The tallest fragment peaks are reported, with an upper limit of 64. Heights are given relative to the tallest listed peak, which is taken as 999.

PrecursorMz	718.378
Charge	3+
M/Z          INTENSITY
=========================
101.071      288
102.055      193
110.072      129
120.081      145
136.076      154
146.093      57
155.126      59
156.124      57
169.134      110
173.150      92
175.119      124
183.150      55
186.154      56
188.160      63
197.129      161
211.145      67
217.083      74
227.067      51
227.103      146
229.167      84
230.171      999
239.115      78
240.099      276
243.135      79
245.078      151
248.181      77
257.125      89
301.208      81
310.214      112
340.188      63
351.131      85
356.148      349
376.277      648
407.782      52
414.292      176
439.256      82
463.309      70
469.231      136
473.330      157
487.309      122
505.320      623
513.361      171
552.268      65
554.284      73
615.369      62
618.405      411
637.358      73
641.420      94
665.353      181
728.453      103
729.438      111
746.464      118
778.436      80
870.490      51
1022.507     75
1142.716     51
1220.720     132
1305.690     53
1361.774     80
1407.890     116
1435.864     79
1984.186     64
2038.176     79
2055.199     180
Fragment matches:
101.071: Imm-Q
102.055: Imm-E
183.150: a2
211.145: b2
230.171: whole tag
310.214: int PVL
340.188: b3
356.148: int PEE
376.277: y1
439.256: int EPVL
469.231: b4
487.309: y2-18
505.320: y2
552.268: int PEEPV
554.284: int PVLED
618.405: y3
637.358: a6
665.353: b6
728.453: y4-18
729.438: y4-17
746.464: y4
778.436: b7
1022.507: b9
ID: LPEEPVLEDEQQQLEK[+229.1629]
Match confidence: 99%
Lower-ranked matches: none
PTMs: a TMT 6/10/11-plex tag on K16; Chemical formula: C91[13C]4H154N21[15N]O34; Protein match: Intersectin-1 (ITSN1, Q15811); Protein's organism: Homo sapiens; Precursor neutral mass: 2152.112 Da

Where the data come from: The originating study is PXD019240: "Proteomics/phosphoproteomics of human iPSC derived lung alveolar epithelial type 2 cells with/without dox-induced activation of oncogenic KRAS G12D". Sample from Homo sapiens. Recorded for this sample: strain: iPSC line with NKX2-1 GFP and SFTPC tdTomato reporters; material: iPSC-derived alveolar epithelial type 2 cells; genotype: doxycycline-inducible KRAS G12D in AAVS1; extract: whole proteome; tmt mix: doxycycline vs vehicle. Proteins were cut into peptides with trypsin. Run on Q Exactive HF-X. Charge deconvolution was applied to those fragments whose charge was readable.